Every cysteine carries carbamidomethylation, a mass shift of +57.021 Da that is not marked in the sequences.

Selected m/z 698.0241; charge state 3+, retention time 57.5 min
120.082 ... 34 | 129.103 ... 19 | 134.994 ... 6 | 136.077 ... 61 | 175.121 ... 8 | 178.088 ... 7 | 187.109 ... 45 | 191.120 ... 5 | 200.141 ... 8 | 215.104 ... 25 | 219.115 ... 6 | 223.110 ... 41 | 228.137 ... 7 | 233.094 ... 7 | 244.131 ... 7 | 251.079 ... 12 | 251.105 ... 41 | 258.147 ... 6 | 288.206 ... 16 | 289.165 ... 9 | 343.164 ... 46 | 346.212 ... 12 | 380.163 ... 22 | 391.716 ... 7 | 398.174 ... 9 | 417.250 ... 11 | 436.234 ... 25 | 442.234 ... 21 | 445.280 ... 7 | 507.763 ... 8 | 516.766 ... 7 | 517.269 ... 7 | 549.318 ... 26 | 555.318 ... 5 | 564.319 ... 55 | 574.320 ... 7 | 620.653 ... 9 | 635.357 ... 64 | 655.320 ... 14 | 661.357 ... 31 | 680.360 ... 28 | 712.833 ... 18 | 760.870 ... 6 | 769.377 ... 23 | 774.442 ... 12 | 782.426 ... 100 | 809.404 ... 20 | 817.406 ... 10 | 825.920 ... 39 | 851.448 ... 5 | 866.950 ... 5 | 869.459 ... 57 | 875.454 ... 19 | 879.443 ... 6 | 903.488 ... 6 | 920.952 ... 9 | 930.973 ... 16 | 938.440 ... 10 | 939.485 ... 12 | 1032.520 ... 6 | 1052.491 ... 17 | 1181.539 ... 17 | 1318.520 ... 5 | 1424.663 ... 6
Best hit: DVQVLLDKENEEMLFNR
Confidence in the match: 99%
Other contenders: nothing close
Elemental formula: C90H146N24O31S; Precursor error: +9.5 ppm; Explained intensity: 43%; Bonds covered: 15 of 16; From protein: Carboxypeptidase A2 (CPA2, P48052); Position in protein: 94-110; Species: Homo sapiens; Neutral mass: 2091.050 Da
Matched peaks:
immonium F: 120.082
y1: 175.121
a2: 187.109
int(VQ-CO): 200.141
b2: 215.104
int(VQ): 228.137
int(DK): 244.131
int(KE): 258.147
y2: 289.165
b3: 343.164
y3: 436.234
b4: 442.234
y4: 549.318
b5: 555.318
y10++: 655.320
y5: 680.360
y11++: 712.833
y12-NH3++: 760.870
y12++: 769.377
y6: 809.404
y13-NH3++: 817.406
y13++: 825.920
y14++: 875.454
y15-NH3++: 930.973
y7: 938.440
y15++: 939.485
y8: 1052.491
y9: 1181.539
y11: 1424.663

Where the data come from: organism=Homo sapiens. How were the ions fragmented? By HCD.